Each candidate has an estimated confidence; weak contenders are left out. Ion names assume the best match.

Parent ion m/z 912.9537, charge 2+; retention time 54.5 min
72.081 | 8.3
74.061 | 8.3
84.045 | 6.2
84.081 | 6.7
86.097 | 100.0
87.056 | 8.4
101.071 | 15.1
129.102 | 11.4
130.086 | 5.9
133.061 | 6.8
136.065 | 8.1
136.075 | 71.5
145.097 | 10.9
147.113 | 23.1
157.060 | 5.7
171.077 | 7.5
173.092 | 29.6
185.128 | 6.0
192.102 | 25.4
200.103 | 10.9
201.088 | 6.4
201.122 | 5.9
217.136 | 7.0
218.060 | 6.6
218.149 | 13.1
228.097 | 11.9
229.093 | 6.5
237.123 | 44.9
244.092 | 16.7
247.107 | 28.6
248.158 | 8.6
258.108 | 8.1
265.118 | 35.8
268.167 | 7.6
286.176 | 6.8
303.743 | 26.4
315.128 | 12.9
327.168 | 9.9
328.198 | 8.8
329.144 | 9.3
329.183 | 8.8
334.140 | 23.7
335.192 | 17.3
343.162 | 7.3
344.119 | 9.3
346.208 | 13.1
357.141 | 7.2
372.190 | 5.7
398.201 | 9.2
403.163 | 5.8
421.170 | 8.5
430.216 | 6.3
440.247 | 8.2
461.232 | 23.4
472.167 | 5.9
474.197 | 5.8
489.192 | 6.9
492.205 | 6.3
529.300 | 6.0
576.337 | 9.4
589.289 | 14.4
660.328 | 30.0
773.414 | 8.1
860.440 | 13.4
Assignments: y1+ +K = 147.113 | y2+ +A = 218.149 | y3+ +Q = 346.208 | y4+ +D = 461.232 | y5+ +Q = 589.289 | y6+ +A = 660.328 | y7+ +L = 773.414 | y8+ +S = 860.440 | b2+ +YT = 265.118 | y1-H2O+ = 129.102 | y1-NH3+ = 130.086 | y2-NH3+ = 201.122 | y3-H2O+ = 328.198 | y3-NH3+ = 329.183 | b2-H2O+ = 247.107 | b3-H2O+ = 334.140 | b4-H2O+ = 421.170 | b5-H2O+ = 492.205 | a2+ = 237.123 | int AE-CO = 173.092 | int LA = 185.128 | int AQ = 200.103 | int AE = 201.088 | int EN = 244.092 | int AEN = 315.128 | int ENV = 343.162 | immonium V = 72.081 | immonium T = 74.061 | immonium E-H2O = 84.045 | immonium K-NH3 = 84.081 | immonium L/I = 86.097 | immonium N = 87.056 | immonium Q = 101.071 | immonium Y = 136.075
Match: YTSSAENVLSLAQDQAK, 0.99
Modifications: none; Molecular formula: C77H125N21O30; Calculated mass: 1823.8901 Da; Precursor mass error: +1.5 ppm; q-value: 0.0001; Protein match: ATP-binding subunit ClpA (ClpA) (FTRO_0050940, A0A3F3H046); Species: Fructobacillus tropaeoli; Measured neutral mass: 1823.893 Da; Residues the ladder does not order: Y1-T2, S3-L9

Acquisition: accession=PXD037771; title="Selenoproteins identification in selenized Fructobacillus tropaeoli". The sample analysed here came from Fructobacillus tropaeoli. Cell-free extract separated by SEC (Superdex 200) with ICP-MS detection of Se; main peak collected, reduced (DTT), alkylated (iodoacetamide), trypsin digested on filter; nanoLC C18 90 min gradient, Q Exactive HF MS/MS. Conditions of this sample: strain: CRL 2034; material: cell-free extract; medium: MRSf; time: 24 h growth; extract: size-exclusion chromatography selenium peak fraction, trypsin digest. Peptides were generated by digestion with trypsin. Fragmentation by HCD; spectra measured on Q Exactive HF.